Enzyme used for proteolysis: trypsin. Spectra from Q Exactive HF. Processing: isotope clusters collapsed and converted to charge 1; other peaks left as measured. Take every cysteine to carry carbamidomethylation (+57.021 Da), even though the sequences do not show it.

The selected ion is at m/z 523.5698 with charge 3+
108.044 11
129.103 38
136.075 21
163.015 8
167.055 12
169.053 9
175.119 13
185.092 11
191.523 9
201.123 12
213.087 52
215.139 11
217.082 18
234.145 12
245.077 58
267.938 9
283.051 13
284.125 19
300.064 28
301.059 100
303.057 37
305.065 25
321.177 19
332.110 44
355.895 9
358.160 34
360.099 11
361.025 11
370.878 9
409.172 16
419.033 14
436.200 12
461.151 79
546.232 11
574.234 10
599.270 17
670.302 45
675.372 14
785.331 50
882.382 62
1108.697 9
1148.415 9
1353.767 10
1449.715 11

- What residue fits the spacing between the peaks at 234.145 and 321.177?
  A residue mass of 87.032, that of serine (S), matches the observed gap of 87.032.

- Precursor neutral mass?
  1567.688 Da, the result of (m/z minus 1.00728) times 3.

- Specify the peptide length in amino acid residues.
  The peptide is 14 residues long.

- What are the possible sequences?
  TDDEIIPDAYDSSK [near certain]

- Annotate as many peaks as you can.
  234.145 is y2 +SK, 321.177 is y3 +S, 436.200 is y4 +D, 599.270 is y5 +Y, 670.302 is y6 +A, 785.331 is y7 +D, 882.382 is y8 +P, 217.082 is b2 +TD, 332.110 is b3 +D, 461.151 is b4 +E, 574.234 is b5 +I, 129.103 is y1-H2O, 284.125 is internal PDA, 358.160 is internal DEI, 136.075 is immonium Y

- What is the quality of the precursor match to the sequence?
  By calculation the m/z is 523.5703, which means an error of -0.9 ppm.

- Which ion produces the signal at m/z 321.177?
  For m/z 321.177, the assignment is y3: the last 3 residues (SSK), charge 1+.

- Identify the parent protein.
  Catalase-peroxidase (katG, A0A2J8CR15), residues 369 to 382.